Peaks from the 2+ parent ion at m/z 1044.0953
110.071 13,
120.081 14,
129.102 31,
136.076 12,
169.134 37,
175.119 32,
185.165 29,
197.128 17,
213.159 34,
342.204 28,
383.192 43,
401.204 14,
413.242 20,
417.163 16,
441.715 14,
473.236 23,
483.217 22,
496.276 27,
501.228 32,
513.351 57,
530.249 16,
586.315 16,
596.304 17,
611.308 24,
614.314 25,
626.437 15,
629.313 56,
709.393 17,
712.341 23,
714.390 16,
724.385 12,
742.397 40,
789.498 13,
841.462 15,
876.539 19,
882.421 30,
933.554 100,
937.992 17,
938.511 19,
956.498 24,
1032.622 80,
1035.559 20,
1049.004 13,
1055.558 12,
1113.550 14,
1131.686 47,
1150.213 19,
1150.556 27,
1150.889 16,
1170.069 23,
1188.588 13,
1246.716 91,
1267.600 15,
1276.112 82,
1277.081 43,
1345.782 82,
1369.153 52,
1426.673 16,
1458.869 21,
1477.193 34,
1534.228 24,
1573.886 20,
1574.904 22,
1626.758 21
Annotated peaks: 175.119 (y1 +R); 513.351 (y4 +PLK); 626.437 (y5 +L); 789.498 (y6 +Y); 876.539 (y7 +S); 933.554 (y8 +G); 1032.622 (y9 +V); 1131.686 (y10 +V); 1246.716 (y11 +D); 1345.782 (y12 +V); 1458.869 (y13 +I); 1573.886 (y14 +D); 213.159 (b2 +VL); 342.204 (b3 +E); 413.242 (b4 +A); 629.313 (b6 +TD); 742.397 (b7 +I); 841.462 (b8 +V); 956.498 (b9 +D); 1055.558 (b10 +V); 496.276 (b5-H2O); 611.308 (b6-H2O); 724.385 (b7-H2O); 185.165 (a2); 401.204 (int(ATDI)); 417.163 (int(EATD)); 136.076 (Imm-Y)
Top hit: VLEATDIVDVVGSYLPLKR
Match confidence: confident
Mods: none; Elemental formula: C95H159N23O29; Theoretical neutral mass: 2086.1674 Da; Precursor mass error: +4.1 ppm; Share of listed intensity explained: 51%; Backbone bonds with an ion: 15 of 18; Source protein: DNA primase (dnaG, B2UM01); Neutral mass: 2086.176 Da; Order not shown by the fragments: V1-L2, P16-K18

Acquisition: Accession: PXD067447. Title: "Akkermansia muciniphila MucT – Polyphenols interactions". Organism of origin: Akkermansia muciniphila ATCC BAA-835. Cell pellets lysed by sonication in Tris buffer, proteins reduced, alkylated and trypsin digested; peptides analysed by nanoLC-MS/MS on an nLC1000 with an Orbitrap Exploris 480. Sample details: strain: MucT (ATCC BAA-835); material: cells; medium: basal medium; treatment: vehicle control; time: 21 h. The digestion used trypsin. Which instrument and fragmentation? Orbitrap Exploris 480 and HCD.